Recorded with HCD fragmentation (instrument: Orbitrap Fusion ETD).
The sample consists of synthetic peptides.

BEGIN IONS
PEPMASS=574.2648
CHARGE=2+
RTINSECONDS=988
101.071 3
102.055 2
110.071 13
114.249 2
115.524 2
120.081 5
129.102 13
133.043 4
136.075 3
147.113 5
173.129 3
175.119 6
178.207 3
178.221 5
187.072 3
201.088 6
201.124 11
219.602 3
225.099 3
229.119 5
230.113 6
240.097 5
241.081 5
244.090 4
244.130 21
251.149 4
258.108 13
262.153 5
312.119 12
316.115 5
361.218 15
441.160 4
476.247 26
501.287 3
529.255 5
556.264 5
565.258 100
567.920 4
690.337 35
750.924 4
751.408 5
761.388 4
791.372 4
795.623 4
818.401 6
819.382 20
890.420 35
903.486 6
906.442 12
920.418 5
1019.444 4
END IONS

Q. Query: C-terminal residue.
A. R = arginine.

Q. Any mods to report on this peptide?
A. No reportable modification.

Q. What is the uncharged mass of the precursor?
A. 1146.515 Da, from (m/z − 1.00728) × 2.

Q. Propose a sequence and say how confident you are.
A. QEAEDVDVSR
Reliability: 0.99

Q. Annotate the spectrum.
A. [(565.258, "parent-H2O^2+"), (890.420, "y8"), (690.337, "y6"), (476.247, "y4"), (819.382, "y7"), (361.218, "y3"), (258.108, "b2"), (312.119, "b3-NH3"), (201.088, "internal EA"), (175.119, "y1"), (230.113, "a2"), (316.115, "internal AED"), (240.097, "b2-H2O"), (262.153, "y2"), (241.081, "b2-NH3"), (441.160, "b4-NH3"), (101.071, "a1"), (102.055, "Imm-E")]